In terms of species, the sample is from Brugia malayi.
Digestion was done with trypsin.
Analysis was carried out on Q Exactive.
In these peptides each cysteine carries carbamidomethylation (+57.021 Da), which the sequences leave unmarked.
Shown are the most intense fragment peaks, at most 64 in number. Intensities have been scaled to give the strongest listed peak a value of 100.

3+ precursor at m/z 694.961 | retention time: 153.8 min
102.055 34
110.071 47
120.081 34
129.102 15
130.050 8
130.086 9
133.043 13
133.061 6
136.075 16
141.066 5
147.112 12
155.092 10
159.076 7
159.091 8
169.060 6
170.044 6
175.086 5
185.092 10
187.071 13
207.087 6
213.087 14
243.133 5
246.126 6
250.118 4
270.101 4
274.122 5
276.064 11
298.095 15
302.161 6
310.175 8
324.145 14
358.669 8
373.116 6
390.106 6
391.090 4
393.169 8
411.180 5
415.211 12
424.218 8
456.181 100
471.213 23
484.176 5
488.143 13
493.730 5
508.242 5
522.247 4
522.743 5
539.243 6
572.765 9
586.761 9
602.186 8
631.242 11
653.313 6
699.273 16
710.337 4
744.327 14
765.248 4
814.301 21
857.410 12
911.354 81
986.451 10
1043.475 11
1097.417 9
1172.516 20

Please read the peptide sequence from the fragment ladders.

With m/z 694.961 and charge 3+, the precursor has a neutral mass of 2081.861 Da.

y fragments, read from the C-terminus, starting with one water and one proton (19.018):
y1 147.112: +128.094 = K
y2 310.175: +163.063 = Y
y3 424.218: +114.043 = N
y4 539.243: +115.025 = D
y5 699.273: +160.030 = C(+57.02)
y6 814.301: +115.028 = D
y7 911.354: +97.053 = P
y(n) 1097.417: +186.063 = possibly W, or A + D, or E + G (order not shown)
Intact peptide (MH+) less the final y ion: 985.45 = a gap of unknown composition

b ions, from the N-terminus, starting at a proton (1.007):
b(n) 471.213: +470.206 = a gap of unknown composition
b(n) 631.242: +160.029 = C(+57.02)
b(n) 744.327: +113.085 = L/I
b(n) 857.410: +113.083 = L/I
b(n) 986.451: +129.041 = E
b(n) 1043.475: +57.024 = G
b(n) 1172.516: +129.041 = E

Sequence with mass gaps: (470.206 Da)CLLEGEPDCDNYK. L is written for L/I.

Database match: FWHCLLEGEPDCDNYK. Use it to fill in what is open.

470.206: FWH, 470.207 by calculation
Peptide mass: 2081.861 Da (calculated).

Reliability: 99%
Identified fragments:
  102.06 imm E
  110.07 imm H
  120.08 imm F
  129.10 y(1)-H2O
  130.09 y(1)-NH3
  133.04 imm C(cam)
  136.08 imm Y
  147.11 y(1)
  159.08 internal EG-CO
  159.09 imm W
  169.06 internal EG-H2O
  185.09 internal PD-CO
  187.07 internal EG
  213.09 internal PD
  243.13 internal LE
  246.13 internal CL-CO
  270.10 internal HC-CO
  274.12 internal CL
  276.06 internal DC
  298.10 internal HC
  310.18 y(2)
  324.15 internal WH
  373.12 internal PDC
  390.11 internal CDN
  391.09 internal DCD
  411.18 internal HCL
  424.22 y(3)
  456.18 y(7)^2
  471.21 b(3)
  484.18 internal WHC
  488.14 internal PDCD
  493.73 b(7)^2
  539.24 y(4)
  586.76 b(9)^2
  602.19 internal PDCDN
  631.24 b(4)
  699.27 y(5)
  744.33 b(5)
  765.25 internal PDCDNY
  814.30 y(6)
  857.41 b(6)
  911.35 y(7)
  986.45 b(7)
  1043.48 b(8)
  1097.42 y(9)
  1172.52 b(9)